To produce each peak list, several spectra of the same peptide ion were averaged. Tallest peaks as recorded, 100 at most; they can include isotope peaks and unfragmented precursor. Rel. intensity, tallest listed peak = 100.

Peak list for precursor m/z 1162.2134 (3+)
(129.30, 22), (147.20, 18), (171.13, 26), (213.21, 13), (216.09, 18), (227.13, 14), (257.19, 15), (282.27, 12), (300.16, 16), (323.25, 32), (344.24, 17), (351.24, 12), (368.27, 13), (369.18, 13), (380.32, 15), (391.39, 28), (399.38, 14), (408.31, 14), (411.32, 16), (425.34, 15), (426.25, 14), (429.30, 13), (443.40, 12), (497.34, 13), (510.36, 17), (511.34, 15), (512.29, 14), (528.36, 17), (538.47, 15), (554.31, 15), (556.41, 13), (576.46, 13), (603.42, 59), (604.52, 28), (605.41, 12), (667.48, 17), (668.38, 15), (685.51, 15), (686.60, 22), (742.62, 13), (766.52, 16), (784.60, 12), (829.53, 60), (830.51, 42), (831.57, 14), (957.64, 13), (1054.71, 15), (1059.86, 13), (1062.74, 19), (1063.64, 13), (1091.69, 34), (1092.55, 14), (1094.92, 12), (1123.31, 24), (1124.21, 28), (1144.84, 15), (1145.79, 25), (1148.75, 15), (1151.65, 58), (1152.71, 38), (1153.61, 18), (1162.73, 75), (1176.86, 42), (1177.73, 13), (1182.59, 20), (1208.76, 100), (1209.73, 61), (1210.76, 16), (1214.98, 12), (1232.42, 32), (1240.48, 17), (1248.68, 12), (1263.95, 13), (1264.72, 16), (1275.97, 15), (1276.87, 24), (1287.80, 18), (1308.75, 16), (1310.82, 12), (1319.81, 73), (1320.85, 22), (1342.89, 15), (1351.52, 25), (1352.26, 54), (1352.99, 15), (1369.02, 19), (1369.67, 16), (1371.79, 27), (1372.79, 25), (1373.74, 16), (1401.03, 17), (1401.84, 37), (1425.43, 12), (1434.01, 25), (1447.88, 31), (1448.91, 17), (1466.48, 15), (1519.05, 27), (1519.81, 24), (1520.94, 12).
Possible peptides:
- LGSQGLEVSAQGLGC[Carbamidomethyl]M[Oxidation]GM[Oxidation]SAFYGPPKPEPDMIK (99%)
Modifications: carbamidomethylation on C15, oxidation on M16 and oxidation on M18
Formula: C150H238N38O49S4
Calculated monoisotopic mass: 3483.6183 Da
Matched intensity: 39%
Order not shown by the fragments: L1-G2, S3-G5, S9-L13, C15-F21, P27-E28, P29-D30, M31-I32
Labelled peaks: y1 147.20, y3 391.39, y5 603.42, y7 829.53, y8 957.64, y9 1054.71, y10 1151.65, y10 2+ 576.46, y11 1208.76, y12 1371.79, y12 2+ 686.60, y19 2+ 1094.92, y20 2+ 1123.31, y25 2+ 1351.52, y26 2+ 1401.03, b2 171.13, b5 443.40, b6 556.41, b7 685.51, b8 784.60, b25 2+ 1264.72, b4-H2O 368.27, b5-H2O 425.34, b7-H2O 667.48, b8-H2O 766.52, b26-H2O 2+ 1319.81, y5 isotope 604.52, y10 isotope 1152.71, y11 isotope 1209.73, y12 isotope 1372.79

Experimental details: The origin of the sample is Zea mays. For these spectra the fragmentation method was HCD. Fragment masses are of low resolution, good to about 0.5 m/z.